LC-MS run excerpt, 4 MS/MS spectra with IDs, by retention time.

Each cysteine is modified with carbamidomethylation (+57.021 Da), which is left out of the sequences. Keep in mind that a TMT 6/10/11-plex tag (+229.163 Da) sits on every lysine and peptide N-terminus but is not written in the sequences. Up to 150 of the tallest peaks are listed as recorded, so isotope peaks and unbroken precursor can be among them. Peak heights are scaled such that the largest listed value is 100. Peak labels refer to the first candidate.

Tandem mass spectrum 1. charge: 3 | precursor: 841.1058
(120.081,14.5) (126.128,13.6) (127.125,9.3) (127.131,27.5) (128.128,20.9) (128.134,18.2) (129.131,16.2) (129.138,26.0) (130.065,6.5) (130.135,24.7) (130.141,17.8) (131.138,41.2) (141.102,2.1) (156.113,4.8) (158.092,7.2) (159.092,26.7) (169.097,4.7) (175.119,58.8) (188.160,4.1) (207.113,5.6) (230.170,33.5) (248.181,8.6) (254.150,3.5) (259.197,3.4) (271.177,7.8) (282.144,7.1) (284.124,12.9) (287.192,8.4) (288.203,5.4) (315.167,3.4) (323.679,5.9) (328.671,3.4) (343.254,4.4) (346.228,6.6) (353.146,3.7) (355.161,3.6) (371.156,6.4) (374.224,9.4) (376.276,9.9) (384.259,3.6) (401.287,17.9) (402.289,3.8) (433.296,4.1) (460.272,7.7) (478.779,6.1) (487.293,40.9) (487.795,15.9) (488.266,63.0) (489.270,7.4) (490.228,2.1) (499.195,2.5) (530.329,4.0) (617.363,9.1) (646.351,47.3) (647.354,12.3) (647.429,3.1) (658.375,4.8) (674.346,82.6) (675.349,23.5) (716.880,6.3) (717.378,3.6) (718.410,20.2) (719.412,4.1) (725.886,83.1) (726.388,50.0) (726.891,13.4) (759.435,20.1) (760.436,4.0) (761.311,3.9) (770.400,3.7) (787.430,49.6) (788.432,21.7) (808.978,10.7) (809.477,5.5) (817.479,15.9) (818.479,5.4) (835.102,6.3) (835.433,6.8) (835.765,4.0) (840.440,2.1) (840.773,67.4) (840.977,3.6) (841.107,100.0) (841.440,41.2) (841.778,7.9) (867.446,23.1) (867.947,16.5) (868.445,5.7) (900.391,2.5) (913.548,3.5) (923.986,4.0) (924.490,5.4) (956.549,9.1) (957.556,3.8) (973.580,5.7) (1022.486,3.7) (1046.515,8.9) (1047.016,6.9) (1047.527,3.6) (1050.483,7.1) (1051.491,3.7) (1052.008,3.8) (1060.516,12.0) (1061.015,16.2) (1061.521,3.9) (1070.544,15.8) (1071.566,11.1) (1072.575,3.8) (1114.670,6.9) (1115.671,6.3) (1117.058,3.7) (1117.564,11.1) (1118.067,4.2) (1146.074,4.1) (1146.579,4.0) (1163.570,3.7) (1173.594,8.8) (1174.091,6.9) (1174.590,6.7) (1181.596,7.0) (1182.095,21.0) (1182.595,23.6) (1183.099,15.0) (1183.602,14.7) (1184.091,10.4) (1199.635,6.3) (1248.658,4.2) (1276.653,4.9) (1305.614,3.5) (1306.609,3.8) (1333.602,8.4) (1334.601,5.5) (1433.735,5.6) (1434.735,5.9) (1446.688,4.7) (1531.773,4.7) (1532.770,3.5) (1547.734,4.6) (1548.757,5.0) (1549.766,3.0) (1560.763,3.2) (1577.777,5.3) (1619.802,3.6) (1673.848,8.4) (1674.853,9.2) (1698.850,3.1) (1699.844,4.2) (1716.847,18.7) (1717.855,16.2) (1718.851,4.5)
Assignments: 175.119 (y1); 288.203 (y2); 401.287 (y3); 530.329 (y4); 617.363 (y5); 718.410 (y6); 817.479 (y7); 973.580 (y8); 487.293 (y8++); 725.886 (y12++); 867.446 (y15++); 923.986 (y16++); 1117.564 (y19++); 287.192 (b1); 374.224 (b2); 488.266 (b3); 674.346 (b4); 787.430 (b5); 1070.544 (b8); 1547.734 (b12); 1060.516 (b17++); 1117.058 (b18++); 1173.594 (b19++); 158.092 (y1-NH3); 271.177 (y2-NH3); 384.259 (y3-NH3); 956.549 (y8-NH3); 478.779 (y8-NH3++); 1199.635 (y10-NH3); 1433.735 (y12-NH3); 716.880 (y12-H2O++); 1548.757 (y13-NH3); 1619.802 (y14-NH3); 1716.847 (y15-NH3); 770.400 (b5-NH3); 1052.008 (b17-NH3++); 259.197 (a1); 346.228 (a2); 460.272 (a3); 646.351 (a4); 759.435 (a5); 835.102 (parent-NH3+++); 840.773 (parent+++); 141.102 (internal PA-CO); 169.097 (internal PA); 284.124 (internal PAD); 371.156 (internal PADS); 120.081 (F immonium); 159.092 (W immonium); 230.170 (cleaved tag); 126.128 (reporter ion); 127.125 (reporter ion); 127.131 (reporter ion); 128.128 (reporter ion); 128.134 (reporter ion); 129.131 (reporter ion); 129.138 (reporter ion); 130.135 (reporter ion); 130.141 (reporter ion); 131.138 (reporter ion); 402.289 (y3 iso1); 487.795 (y8++ iso1); 489.270 (b3 iso1); 647.354 (a4 iso1); 675.349 (b4 iso1); 717.378 (y12-H2O++ iso1); 719.412 (y6 iso1); 726.388 (y12++ iso1); 726.891 (y12++ iso2); 760.436 (a5 iso1); 788.432 (b5 iso1); 818.479 (y7 iso1); 835.433 (parent-NH3+++ iso1); 835.765 (parent-NH3+++ iso2); 841.107 (parent+++ iso1); 841.440 (parent+++ iso2); 841.778 (parent+++ iso3); 867.947 (y15++ iso1); 868.445 (y15++ iso2); 924.490 (y16++ iso1); 957.556 (y8-NH3 iso1); 1061.015 (b17++ iso1); 1061.521 (b17++ iso2); 1118.067 (y19++ iso1); 1174.091 (b19++ iso1); 1174.590 (b19++ iso2); 1434.735 (y12-NH3 iso1); 1549.766 (y13-NH3 iso1); 1717.855 (y15-NH3 iso1); 1718.851 (y15-NH3 iso2)
Proposed peptides:
1. GSNWIPADSFQDRVTSELLR isolated at M+1, 99%
Modified residues: only the fixed ones; Monoisotopic mass: 2519.2971 Da; Bond coverage: 14 of 19; Measured neutral mass: 2520.296 Da (M+1 peak); Order not shown by the fragments: P6-D8, S9-D12

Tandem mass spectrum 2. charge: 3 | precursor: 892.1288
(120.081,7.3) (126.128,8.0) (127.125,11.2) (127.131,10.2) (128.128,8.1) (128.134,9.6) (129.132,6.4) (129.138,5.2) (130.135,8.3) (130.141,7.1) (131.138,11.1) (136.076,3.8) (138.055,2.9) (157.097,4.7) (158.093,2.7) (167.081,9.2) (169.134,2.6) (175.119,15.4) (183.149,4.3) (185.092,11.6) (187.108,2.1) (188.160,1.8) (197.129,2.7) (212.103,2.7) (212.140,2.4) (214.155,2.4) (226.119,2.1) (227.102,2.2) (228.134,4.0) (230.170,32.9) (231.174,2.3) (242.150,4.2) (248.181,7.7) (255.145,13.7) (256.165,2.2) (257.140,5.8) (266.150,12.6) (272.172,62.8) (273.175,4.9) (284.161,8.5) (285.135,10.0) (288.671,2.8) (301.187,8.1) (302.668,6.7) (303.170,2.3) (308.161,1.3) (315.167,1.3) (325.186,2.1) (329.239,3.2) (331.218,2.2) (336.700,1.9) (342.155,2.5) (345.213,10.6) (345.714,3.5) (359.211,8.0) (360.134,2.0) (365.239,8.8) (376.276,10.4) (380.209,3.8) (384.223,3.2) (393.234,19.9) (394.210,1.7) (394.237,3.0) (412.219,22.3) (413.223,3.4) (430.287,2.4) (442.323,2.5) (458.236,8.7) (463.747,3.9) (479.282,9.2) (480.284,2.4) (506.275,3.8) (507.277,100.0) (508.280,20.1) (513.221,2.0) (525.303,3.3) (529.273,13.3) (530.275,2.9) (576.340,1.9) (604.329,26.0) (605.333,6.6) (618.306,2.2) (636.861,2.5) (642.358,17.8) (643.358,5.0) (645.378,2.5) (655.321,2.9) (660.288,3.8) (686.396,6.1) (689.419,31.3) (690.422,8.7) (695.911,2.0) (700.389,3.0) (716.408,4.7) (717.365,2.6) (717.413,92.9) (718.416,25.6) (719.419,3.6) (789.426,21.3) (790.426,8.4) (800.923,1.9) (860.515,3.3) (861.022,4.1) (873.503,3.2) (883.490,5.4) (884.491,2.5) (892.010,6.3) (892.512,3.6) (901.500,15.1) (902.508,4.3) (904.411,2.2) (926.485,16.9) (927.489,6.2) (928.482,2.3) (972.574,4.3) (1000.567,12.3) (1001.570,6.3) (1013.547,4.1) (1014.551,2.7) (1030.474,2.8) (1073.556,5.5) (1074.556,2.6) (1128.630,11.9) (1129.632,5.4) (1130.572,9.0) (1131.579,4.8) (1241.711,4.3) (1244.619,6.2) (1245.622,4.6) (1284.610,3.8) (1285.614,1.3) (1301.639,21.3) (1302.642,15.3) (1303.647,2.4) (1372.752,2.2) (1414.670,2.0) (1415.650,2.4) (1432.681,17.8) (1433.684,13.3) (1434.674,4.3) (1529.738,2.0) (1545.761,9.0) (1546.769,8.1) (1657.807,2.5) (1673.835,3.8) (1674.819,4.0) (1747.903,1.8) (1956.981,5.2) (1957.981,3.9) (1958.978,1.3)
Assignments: 175.119 (y1); 272.172 (y2); 458.236 (y4); 529.273 (y5); 642.358 (y6); 789.426 (y7); 926.485 (y8); 463.747 (y8++); 1073.556 (y9); 1130.572 (y10); 1244.619 (y11); 1301.639 (y12); 1432.681 (y13); 1545.761 (y14); 1673.835 (y15); 1956.981 (y18); 393.234 (b1); 507.277 (b2); 604.329 (b3); 717.413 (b4); 901.500 (b6); 1000.567 (b7); 1128.630 (b8); 1241.711 (b9); 1372.752 (b10); 1747.903 (b14); 158.093 (y1-NH3); 255.145 (y2-NH3); 1284.610 (y12-NH3); 1414.670 (y13-H2O); 1415.650 (y13-NH3); 700.389 (b4-NH3); 883.490 (b6-H2O); 365.239 (a1); 479.282 (a2); 576.340 (a3); 689.419 (a4); 873.503 (a6); 972.574 (a7); 157.097 (internal PS-CO); 167.081 (internal PS-H2O); 185.092 (internal PS); 187.108 (internal SV); 212.103 (internal NP); 214.155 (internal QL-CO); 227.102 (internal EP); 228.134 (internal VQ); 242.150 (internal QL); 257.140 (internal FH-CO); 266.150 (internal PSV-H2O); 284.161 (internal PSV); 285.135 (internal FH); 315.167 (internal SVQ); 325.186 (internal NPI); 342.155 (internal GFH); 360.134 (internal MGNG); 412.219 (internal PSVQ); 525.303 (internal PSVQL); 120.081 (F immonium); 136.076 (Y immonium); 230.170 (cleaved tag); 126.128 (reporter ion); 127.125 (reporter ion); 127.131 (reporter ion); 128.128 (reporter ion); 128.134 (reporter ion); 129.132 (reporter ion); 129.138 (reporter ion); 130.135 (reporter ion); 130.141 (reporter ion); 131.138 (reporter ion); 231.174 (cleaved tag iso1); 273.175 (y2 iso1); 394.237 (b1 iso1); 413.223 (internal PSVQ iso1); 480.284 (a2 iso1); 508.280 (b2 iso1); 530.275 (y5 iso1); 605.333 (b3 iso1); 643.358 (y6 iso1); 690.422 (a4 iso1); 718.416 (b4 iso1); 719.419 (b4 iso2); 790.426 (y7 iso1); 884.491 (b6-H2O iso1); 902.508 (b6 iso1); 927.489 (y8 iso1); 1001.570 (b7 iso1); 1074.556 (y9 iso1); 1129.632 (b8 iso1); 1131.579 (y10 iso1); 1245.622 (y11 iso1); 1285.614 (y12-NH3 iso1); 1302.642 (y12 iso1); 1303.647 (y12 iso2); 1433.684 (y13 iso1); 1546.769 (y14 iso1); 1957.981 (y18 iso1); 1958.978 (y18 iso2)
Proposed peptides:
1. YNPIPSVQLMGNGFHFLAGEPR isolated at M+1, 99%
Modified residues: only the fixed ones; Monoisotopic mass: 2672.3736 Da; Bond coverage: 19 of 21; Measured neutral mass: 2673.365 Da (M+1 peak); Order not shown by the fragments: P5-S6, G19-E20

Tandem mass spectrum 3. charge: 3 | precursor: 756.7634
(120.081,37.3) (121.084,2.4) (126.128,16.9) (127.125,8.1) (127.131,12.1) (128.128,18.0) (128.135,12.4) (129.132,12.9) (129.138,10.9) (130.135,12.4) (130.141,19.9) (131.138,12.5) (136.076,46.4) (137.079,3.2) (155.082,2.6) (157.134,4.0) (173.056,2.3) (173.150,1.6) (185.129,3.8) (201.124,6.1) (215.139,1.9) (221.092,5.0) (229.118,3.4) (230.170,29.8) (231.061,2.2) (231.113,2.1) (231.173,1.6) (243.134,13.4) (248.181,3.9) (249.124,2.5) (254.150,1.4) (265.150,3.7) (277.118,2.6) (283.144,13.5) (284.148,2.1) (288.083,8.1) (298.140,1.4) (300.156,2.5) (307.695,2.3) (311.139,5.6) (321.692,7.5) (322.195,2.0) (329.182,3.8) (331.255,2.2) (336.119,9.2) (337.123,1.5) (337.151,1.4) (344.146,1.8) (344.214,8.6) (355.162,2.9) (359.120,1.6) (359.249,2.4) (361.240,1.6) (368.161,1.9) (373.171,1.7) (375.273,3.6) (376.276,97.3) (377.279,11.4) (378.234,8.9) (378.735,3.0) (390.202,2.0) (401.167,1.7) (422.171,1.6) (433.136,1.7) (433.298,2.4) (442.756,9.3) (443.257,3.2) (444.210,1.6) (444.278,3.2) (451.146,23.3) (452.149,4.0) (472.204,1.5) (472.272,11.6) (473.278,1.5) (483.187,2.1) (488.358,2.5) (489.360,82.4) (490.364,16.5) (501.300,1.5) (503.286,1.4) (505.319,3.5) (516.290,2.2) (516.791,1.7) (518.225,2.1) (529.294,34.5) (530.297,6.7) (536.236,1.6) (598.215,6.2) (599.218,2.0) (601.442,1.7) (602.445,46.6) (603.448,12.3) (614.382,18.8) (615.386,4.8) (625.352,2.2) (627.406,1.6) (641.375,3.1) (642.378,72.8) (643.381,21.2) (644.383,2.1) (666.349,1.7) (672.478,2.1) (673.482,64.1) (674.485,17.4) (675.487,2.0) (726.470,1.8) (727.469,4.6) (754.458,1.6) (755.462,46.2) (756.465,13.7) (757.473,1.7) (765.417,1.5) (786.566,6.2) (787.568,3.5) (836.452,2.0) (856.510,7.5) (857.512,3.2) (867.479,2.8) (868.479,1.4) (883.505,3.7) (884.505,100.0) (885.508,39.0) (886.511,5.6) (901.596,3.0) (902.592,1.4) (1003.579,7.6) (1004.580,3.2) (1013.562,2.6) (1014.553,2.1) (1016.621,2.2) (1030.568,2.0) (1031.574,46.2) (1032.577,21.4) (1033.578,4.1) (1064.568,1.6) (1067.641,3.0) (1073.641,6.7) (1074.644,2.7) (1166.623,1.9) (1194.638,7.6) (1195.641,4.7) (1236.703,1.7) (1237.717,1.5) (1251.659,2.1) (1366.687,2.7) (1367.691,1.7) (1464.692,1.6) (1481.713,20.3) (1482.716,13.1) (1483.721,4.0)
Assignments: 376.276 (y1); 489.360 (y2); 602.445 (y3); 673.482 (y4); 786.566 (y5); 901.596 (y6); 1016.621 (y7); 1073.641 (y8); 1236.703 (y9); 344.214 (b1); 472.272 (b2); 529.294 (b3); 642.378 (b4); 884.505 (b6); 1031.574 (b7); 1194.638 (b8); 1251.659 (b9); 1366.687 (b10); 1481.713 (b11); 359.249 (y1-NH3); 625.352 (b4-NH3); 867.479 (b6-NH3); 1013.562 (b7-H2O); 1464.692 (b11-NH3); 444.278 (a2); 501.300 (a3); 614.382 (a4); 856.510 (a6); 1003.579 (a7); 157.134 (internal IA-CO); 173.056 (internal GD); 185.129 (internal IA); 201.124 (internal DI-CO); 215.139 (internal LE-CO); 221.092 (internal YG); 229.118 (internal DI); 231.061 (internal DD); 243.134 (internal LE); 249.124 (internal EF-CO); 277.118 (internal EF); 283.144 (internal FY-CO); 288.083 (internal GDD); 300.156 (internal DIA); 311.139 (internal FY); 336.119 (internal YGD); 344.146 (internal DDI); 368.161 (internal FYG); 390.202 (internal LEF); 401.167 (internal GDDI); 451.146 (internal YGDD); 483.187 (internal FYGD); 503.286 (internal ILEF); 120.081 (F immonium); 136.076 (Y immonium); 230.170 (cleaved tag); 126.128 (reporter ion); 127.125 (reporter ion); 127.131 (reporter ion); 128.128 (reporter ion); 128.135 (reporter ion); 129.132 (reporter ion); 129.138 (reporter ion); 130.135 (reporter ion); 130.141 (reporter ion); 131.138 (reporter ion); 121.084 (F immonium iso1); 137.079 (Y immonium iso1); 231.173 (cleaved tag iso1); 284.148 (internal FY-CO iso1); 337.123 (internal YGD iso1); 377.279 (y1 iso1); 452.149 (internal YGDD iso1); 473.278 (b2 iso1); 490.364 (y2 iso1); 530.297 (b3 iso1); 603.448 (y3 iso1); 615.386 (a4 iso1); 643.381 (b4 iso1); 644.383 (b4 iso2); 674.485 (y4 iso1); 675.487 (y4 iso2); 787.568 (y5 iso1); 857.512 (a6 iso1); 868.479 (b6-NH3 iso1); 885.508 (b6 iso1); 886.511 (b6 iso2); 902.592 (y6 iso1); 1004.580 (a7 iso1); 1032.577 (b7 iso1); 1033.578 (b7 iso2); 1074.644 (y8 iso1); 1195.641 (b8 iso1); 1367.691 (b10 iso1); 1482.716 (b11 iso1); 1483.721 (b11 iso2)
Proposed peptides:
1. NQGILEFYGDDIALLK isolated at M+1, 99%
Modified residues: only the fixed ones; Monoisotopic mass: 2266.2615 Da; Bond coverage: 14 of 15; Measured neutral mass: 2267.268 Da (M+1 peak); Order not shown by the fragments: L5-E6

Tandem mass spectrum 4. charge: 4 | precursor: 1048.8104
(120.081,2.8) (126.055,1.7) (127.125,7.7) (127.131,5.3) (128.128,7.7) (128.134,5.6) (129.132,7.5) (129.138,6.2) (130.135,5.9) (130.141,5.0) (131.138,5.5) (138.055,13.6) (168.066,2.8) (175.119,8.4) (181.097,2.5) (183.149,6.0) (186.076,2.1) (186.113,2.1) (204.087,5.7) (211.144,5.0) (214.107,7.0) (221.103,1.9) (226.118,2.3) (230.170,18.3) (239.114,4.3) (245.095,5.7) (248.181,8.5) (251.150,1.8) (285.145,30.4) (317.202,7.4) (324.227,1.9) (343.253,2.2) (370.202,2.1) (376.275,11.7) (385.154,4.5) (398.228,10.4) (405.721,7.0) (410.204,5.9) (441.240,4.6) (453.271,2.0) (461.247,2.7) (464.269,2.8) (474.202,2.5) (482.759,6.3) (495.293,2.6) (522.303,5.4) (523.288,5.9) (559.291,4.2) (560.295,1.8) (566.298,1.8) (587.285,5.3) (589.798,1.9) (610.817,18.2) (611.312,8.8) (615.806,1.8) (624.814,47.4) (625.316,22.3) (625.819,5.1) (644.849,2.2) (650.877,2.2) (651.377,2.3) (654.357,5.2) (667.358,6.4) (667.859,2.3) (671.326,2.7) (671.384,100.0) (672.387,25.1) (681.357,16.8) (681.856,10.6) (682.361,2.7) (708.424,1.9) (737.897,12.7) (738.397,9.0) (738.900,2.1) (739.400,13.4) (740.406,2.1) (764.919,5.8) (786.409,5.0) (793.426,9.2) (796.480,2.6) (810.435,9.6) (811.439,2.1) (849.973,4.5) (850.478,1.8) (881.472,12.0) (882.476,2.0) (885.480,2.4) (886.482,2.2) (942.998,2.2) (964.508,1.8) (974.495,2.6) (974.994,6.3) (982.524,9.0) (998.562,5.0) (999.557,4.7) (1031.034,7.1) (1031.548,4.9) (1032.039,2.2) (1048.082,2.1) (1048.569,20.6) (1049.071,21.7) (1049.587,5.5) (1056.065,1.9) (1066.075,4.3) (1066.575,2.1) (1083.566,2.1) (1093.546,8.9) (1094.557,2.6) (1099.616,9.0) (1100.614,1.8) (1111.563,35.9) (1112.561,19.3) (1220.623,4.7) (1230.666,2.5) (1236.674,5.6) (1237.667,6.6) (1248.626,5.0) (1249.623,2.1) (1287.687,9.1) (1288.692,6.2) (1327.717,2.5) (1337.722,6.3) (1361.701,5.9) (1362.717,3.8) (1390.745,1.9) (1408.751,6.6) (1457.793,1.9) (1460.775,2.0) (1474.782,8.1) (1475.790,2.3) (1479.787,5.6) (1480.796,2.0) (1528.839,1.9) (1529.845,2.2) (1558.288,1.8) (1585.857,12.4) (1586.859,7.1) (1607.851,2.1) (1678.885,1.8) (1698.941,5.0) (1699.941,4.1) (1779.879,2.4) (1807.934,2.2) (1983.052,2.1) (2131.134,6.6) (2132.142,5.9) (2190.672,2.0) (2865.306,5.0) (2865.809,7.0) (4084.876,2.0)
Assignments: 175.119 (y1); 461.247 (y4); 671.384 (y6); 786.409 (y7); 885.480 (y8); 998.562 (y9); 1099.616 (y10); 1236.674 (y11); 1337.722 (y12); 1408.751 (y13); 1479.787 (y14); 1607.851 (y15); 1678.885 (y16); 1807.934 (y17); 2131.134 (y20); 1066.075 (y20++); 317.202 (b1); 464.269 (b2); 739.400 (b4); 810.435 (b5); 881.472 (b6); 982.524 (b7); 1111.563 (b8); 1248.626 (b9); 624.814 (b9++); 1361.701 (b10); 681.357 (b10++); 1474.782 (b11); 737.897 (b11++); 974.495 (b16++); 1031.034 (b17++); 1031.548 (b27+++); 654.357 (y6-NH3); 1390.745 (y13-H2O); 964.508 (b7-H2O); 1093.546 (b8-H2O); 615.806 (b9-H2O++); 1083.566 (a8); 1220.623 (a9); 183.149 (internal LP-CO); 211.144 (internal LP); 221.103 (internal TH-H2O); 239.114 (internal TH); 245.095 (internal PM(ox)); 251.150 (internal HL); 324.227 (internal LLP); 453.271 (internal PLLE); 474.202 (internal PM(ox)GTA); 587.285 (internal PM(ox)GTAL); 120.081 (F immonium); 230.170 (cleaved tag); 127.125 (reporter ion); 127.131 (reporter ion); 128.128 (reporter ion); 128.134 (reporter ion); 129.132 (reporter ion); 129.138 (reporter ion); 130.135 (reporter ion); 130.141 (reporter ion); 131.138 (reporter ion); 625.316 (b9++ iso1); 625.819 (b9++ iso2); 672.387 (y6 iso1); 681.856 (b10++ iso1); 682.361 (b10++ iso2); 738.397 (b11++ iso1); 738.900 (b11++ iso2); 740.406 (b4 iso1); 811.439 (b5 iso1); 882.476 (b6 iso1); 886.482 (y8 iso1); 974.994 (b16++ iso1); 999.557 (y9 iso1); 1066.575 (y20++ iso1); 1094.557 (b8-H2O iso1); 1100.614 (y10 iso1); 1112.561 (b8 iso1); 1237.667 (y11 iso1); 1249.623 (b9 iso1); 1475.790 (b11 iso1); 1480.796 (y14 iso1); 2132.142 (y20 iso1)
Proposed peptides:
1. SFFQAATEHLLPM(ox)GTALPLLEAQAATHTLVDPITGQR isolated at M+1, 85%
2. SFFQAATEHLLP(ox)MGTALPLLEAQAATHTLVDPITGQR isolated at M+1, 15%
The peaks do not settle the modification site.
Modified residues: oxidation on M13; Monoisotopic mass: 4190.2037 Da; Bond coverage: 26 of 36; Measured neutral mass: 4191.212 Da (M+1 peak); Order not shown by the fragments: F3-Q4, P12-A16, P18-L20, P32-I33, T34-Q36

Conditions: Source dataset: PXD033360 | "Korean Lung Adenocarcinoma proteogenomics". Origin (species): Homo sapiens. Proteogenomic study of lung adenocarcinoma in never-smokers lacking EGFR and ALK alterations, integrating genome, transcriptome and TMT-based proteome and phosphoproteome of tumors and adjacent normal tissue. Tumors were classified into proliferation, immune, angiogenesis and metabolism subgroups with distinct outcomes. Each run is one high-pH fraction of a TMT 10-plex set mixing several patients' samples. Sample conditions: material: lung tissue; clinical group: never-smoker lung adenocarcinoma without EGFR or ALK alteration; extract: tryptic peptides, high-pH reversed-phase fraction, global proteome; fraction: 19. Digest: trypsin. Spectra were recorded on Q Exactive using HCD fragmentation.